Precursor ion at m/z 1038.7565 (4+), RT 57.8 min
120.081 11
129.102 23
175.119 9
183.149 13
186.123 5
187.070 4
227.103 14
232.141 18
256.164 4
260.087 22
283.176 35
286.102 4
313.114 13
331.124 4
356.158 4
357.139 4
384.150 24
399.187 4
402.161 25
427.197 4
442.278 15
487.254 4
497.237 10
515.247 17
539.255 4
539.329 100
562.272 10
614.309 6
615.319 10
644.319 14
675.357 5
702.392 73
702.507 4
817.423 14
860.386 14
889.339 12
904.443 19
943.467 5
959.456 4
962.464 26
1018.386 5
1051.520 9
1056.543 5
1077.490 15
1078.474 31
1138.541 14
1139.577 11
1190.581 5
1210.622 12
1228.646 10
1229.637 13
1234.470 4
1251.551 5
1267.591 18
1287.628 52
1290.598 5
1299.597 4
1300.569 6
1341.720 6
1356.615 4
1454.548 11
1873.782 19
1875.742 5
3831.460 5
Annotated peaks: 175.119 [y1 +R], 562.272 [y4 +SHY], 675.357 [y5 +L], 962.464 [y8 +GTE], 1077.490 [y9 +D], 539.255 [y9++], 1190.581 [y10 +I], 1287.628 [y11 +P], 644.319 [y11++], 943.467 [b8], 1056.543 [b9 +L], 1228.646 [b11 +TA], 1341.720 [b12 +I], 1139.577 [b10-H2O], 1210.622 [b11-H2O], 120.081 [Imm-F]
Shortlist:
1. FDPLGHYLLTAIVNPSNQQGDDEPEIPIDGTELSHYR at M+1, probability 45%
2. FDPLGHYLLTAIVNPSN(deam)QQGDDEPEIPIDGTELSHYR, probability 15%
3. FDPLGHYLLTAIVNPSNQ(deam)QGDDEPEIPIDGTELSHYR, probability 10%
4. FDPLGHYLLTAIVNPSNQQ(deam)GDDEPEIPIDGTELSHYR, probability 10%
Protein: Activating molecule in BECN1-regulated autophagy protein 1 (AMBRA1, Q9C0C7)
Location: 188-224
Protein's organism: Homo sapiens
Measured neutral mass: 4150.997 Da (M+1 peak)

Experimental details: The sample was prepared from Homo sapiens. Protein digestion was performed with trypsin. Note that fragmentation was by HCD.